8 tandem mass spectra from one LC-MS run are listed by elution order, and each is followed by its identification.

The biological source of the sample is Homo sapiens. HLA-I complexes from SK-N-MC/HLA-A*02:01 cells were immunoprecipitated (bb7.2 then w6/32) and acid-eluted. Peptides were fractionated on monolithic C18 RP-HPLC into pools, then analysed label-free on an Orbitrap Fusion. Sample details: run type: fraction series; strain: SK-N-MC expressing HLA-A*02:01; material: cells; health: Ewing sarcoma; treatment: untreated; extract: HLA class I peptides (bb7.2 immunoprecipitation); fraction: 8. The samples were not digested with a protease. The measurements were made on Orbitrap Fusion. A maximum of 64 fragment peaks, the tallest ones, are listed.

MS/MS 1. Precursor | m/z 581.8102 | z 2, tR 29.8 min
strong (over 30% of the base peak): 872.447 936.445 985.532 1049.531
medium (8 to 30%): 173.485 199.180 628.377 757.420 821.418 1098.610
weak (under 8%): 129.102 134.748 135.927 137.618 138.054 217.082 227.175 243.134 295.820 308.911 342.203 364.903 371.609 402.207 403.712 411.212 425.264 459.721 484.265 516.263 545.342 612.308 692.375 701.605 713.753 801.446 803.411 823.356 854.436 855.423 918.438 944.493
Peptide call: ILDEM[Oxidation]RKEL
Confidence in the match: confident
Chemical formula: C49H87N13O17S
Backbone bonds with an ion: 6 of 8
Protein match: Protein enabled homolog (ENAH, Q8N8S7)
Species: Homo sapiens
What each peak is: 545.34 [y4] | 692.38 [y5] | 821.42 [y6] | 411.21 [y6++] | 936.45 [y7] | 1049.53 [y8] | 227.18 [b2] | 342.20 [b3] | 516.26 [b8++] | 243.13 [y2-H2O] | 628.38 [y5-CH4SO] | 757.42 [y6-CH4SO] | 803.41 [y6-H2O] | 402.21 [y6-H2O++] | 872.45 [y7-CH4SO] | 918.44 [y7-H2O] | 459.72 [y7-H2O++] | 985.53 [y8-CH4SO] | 199.18 [a2]

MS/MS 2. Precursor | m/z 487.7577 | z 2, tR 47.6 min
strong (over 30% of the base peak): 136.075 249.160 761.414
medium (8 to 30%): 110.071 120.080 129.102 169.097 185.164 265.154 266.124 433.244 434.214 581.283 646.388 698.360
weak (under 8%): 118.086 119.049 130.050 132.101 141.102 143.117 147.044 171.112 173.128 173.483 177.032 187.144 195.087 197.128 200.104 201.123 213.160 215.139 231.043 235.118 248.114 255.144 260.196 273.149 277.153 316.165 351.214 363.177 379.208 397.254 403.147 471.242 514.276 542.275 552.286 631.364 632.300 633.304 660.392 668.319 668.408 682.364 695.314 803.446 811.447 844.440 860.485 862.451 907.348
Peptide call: YIAGHPAFV
Confidence in the match: probable
Chemical formula: C48H67N11O11
Backbone bonds with an ion: 5 of 8
Protein match: Heterogeneous nuclear ribonucleoprotein L (HNRNPL, P14866)
Species: Homo sapiens
What each peak is: 118.09 [y1] | 265.15 [y2] | 433.24 [y4] | 698.36 [y7] | 811.45 [y8] | 277.15 [b2] | 542.28 [b5] | 249.16 [a2] | 514.28 [a5] | 141.10 [int(PA-CO)] | 169.10 [int(PA)] | 195.09 [int(GH)] | 235.12 [int(HP)] | 266.12 [int(AGH)] | 316.17 [int(PAF)] | 363.18 [int(AGHP)] | 379.21 [int(IAGH)] | 110.07 [imm(H)] | 120.08 [imm(F)] | 136.08 [imm(Y)]

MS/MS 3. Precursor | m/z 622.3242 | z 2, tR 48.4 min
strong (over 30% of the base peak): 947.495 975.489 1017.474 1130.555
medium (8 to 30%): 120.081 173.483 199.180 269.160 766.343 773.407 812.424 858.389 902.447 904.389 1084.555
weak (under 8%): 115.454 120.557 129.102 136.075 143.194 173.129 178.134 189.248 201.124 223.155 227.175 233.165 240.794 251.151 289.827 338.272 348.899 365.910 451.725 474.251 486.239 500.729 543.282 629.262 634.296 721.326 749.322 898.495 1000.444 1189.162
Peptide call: LLDEARNYHL
Confidence in the match: confident
Chemical formula: C55H86N16O17
Backbone bonds with an ion: 6 of 9
Protein match: Kelch-like protein 8 (KLHL8, Q9P2G9)
Species: Homo sapiens
What each peak is: 269.16 [y2] | 773.41 [y6] | 902.45 [y7] | 451.73 [y7++] | 1017.47 [y8] | 1130.56 [y9] | 227.18 [b2] | 812.42 [b7] | 975.49 [b8] | 251.15 [y2-H2O] | 1000.44 [y8-NH3] | 500.73 [y8-NH3++] | 199.18 [a2] | 947.50 [a8] | 136.08 [imm(Y)]

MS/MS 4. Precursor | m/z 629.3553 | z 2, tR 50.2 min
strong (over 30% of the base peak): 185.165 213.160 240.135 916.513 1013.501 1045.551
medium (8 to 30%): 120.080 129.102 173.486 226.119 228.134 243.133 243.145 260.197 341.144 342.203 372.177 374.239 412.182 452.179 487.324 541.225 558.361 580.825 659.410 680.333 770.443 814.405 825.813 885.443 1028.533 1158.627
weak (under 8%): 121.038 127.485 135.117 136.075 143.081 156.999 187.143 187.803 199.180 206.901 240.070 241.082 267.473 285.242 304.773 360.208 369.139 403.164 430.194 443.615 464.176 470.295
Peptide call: VLEEQTALNKI
Confidence in the match: confident
Chemical formula: C55H96N14O19
Backbone bonds with an ion: 8 of 10
Protein match: SLIT and NTRK-like protein 4 (SLITRK4, Q8IW52)
Species: Homo sapiens
What each peak is: 260.20 [y2] | 374.24 [y3] | 487.32 [y4] | 558.36 [y5] | 659.41 [y6] | 916.51 [y8] | 1045.55 [y9] | 1158.63 [y10] | 213.16 [b2] | 342.20 [b3] | 470.30 [y4-NH3] | 770.44 [y7-NH3] | 1028.53 [y9-NH3] | 185.17 [a2] | 228.13 [int(LN)] | 243.13 [int(LE)] | 243.15 [int(NK)] | 372.18 [int(LEE)] | 430.19 [int(EQTA)]

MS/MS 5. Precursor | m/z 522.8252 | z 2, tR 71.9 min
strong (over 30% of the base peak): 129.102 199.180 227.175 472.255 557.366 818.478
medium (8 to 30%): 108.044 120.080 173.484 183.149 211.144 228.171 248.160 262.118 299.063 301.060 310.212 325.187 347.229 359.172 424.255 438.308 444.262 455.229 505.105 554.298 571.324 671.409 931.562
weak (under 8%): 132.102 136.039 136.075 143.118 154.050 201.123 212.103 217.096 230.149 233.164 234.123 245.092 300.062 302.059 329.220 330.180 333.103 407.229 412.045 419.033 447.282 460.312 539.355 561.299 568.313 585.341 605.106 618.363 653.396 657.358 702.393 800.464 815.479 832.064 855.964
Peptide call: LLFNPLVKT
Confidence in the match: confident
Chemical formula: C51H85N11O12
Backbone bonds with an ion: 7 of 8
Protein match: Kit ligand (KITLG, P21583)
Species: Homo sapiens
What each peak is: 248.16 [y2] | 347.23 [y3] | 460.31 [y4] | 557.37 [y5] | 671.41 [y6] | 818.48 [y7] | 931.56 [y8] | 227.18 [b2] | 585.34 [b5] | 230.15 [y2-H2O] | 329.22 [y3-H2O] | 539.36 [y5-H2O] | 653.40 [y6-H2O] | 800.46 [y7-H2O] | 568.31 [b5-NH3] | 199.18 [a2] | 183.15 [int(PL-CO)] | 211.14 [int(PL)] | 212.10 [int(NP)] | 228.17 [int(VK)] | 234.12 [int(FN-CO)] | 262.12 [int(FN)] | 310.21 [int(PLV)] | 325.19 [int(NPL)] | 359.17 [int(FNP)] | 424.26 [int(NPLV)] | 438.31 [int(PLVK)] | 472.26 [int(LFNP)] | 120.08 [imm(F)]

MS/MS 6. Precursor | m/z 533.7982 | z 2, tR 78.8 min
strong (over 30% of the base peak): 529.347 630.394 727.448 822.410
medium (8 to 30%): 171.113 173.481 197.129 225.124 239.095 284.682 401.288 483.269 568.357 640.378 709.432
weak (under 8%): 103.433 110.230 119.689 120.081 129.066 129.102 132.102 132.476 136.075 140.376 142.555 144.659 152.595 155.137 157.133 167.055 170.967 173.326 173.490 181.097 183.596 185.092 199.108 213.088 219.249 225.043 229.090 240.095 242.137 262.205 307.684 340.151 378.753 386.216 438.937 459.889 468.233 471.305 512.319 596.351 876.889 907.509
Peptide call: [Gln->pyro-Glu]-QLDPTQRIL
Confidence in the match: confident
Chemical formula: C47H79N13O15
Backbone bonds with an ion: 7 of 8
Protein match: Zinc finger protein 8 (ZNF8, P17098)
Species: Homo sapiens
What each peak is: 132.10 [y1] | 401.29 [y3] | 529.35 [y4] | 630.39 [y5] | 727.45 [y6] | 225.12 [b2] | 340.15 [b3] | 822.41 [b7] | 512.32 [y4-NH3] | 709.43 [y6-H2O] | 197.13 [a2] | 171.11 [int(PT-CO)] | 181.10 [int(PT-H2O)] | 185.09 [int(DP-CO)] | 199.11 [int(PT)] | 213.09 [int(DP)] | 386.22 [int(TQR)] | 483.27 [int(PTQR)] | 596.35 [int(PTQRI)]

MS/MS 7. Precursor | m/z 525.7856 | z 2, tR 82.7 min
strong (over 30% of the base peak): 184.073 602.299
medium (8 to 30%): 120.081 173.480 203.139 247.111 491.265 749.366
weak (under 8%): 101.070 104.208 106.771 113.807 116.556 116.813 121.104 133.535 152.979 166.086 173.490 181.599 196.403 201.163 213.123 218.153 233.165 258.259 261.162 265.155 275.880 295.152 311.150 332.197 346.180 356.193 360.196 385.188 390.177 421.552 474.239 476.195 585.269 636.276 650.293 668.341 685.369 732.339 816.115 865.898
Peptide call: VM[Oxidation]INQFVLA
Confidence in the match: confident
Chemical formula: C48H79N11O13S
Backbone bonds with an ion: 6 of 8
Protein match: UBA-like domain-containing protein 2 (UBALD2, Q8IYN6)
Species: Homo sapiens
What each peak is: 203.14 [y2] | 247.11 [b2] | 360.20 [b3] | 474.24 [b4] | 602.30 [b5] | 749.37 [b6] | 585.27 [b5-NH3] | 685.37 [b6-CH4SO] | 732.34 [b6-NH3] | 332.20 [a3] | 356.19 [int(INQ)] | 390.18 [int(NQF)] | 101.07 [imm(Q)] | 120.08 [imm(F)]

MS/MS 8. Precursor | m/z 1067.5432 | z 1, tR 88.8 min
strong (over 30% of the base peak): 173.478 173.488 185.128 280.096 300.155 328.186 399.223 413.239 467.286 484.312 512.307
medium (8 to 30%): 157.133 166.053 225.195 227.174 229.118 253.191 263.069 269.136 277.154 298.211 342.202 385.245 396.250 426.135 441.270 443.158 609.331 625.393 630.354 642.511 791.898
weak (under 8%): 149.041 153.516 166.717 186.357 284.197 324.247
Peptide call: ALVDLIYNM[Oxidation]
Confidence in the match: confident
Chemical formula: C48H78N10O15S
Backbone bonds with an ion: 7 of 8
Protein match: E3 ubiquitin-protein ligase UBR4 (UBR4, Q5T4S7)
Species: Homo sapiens
What each peak is: 166.05 [y1] | 280.10 [y2] | 443.16 [y3] | 185.13 [b2] | 284.20 [b3] | 399.22 [b4] | 512.31 [b5] | 625.39 [b6] | 157.13 [a2] | 484.31 [a5] | 328.19 [int(LVD)] | 342.20 [int(DLI)] | 441.27 [int(LVDL)]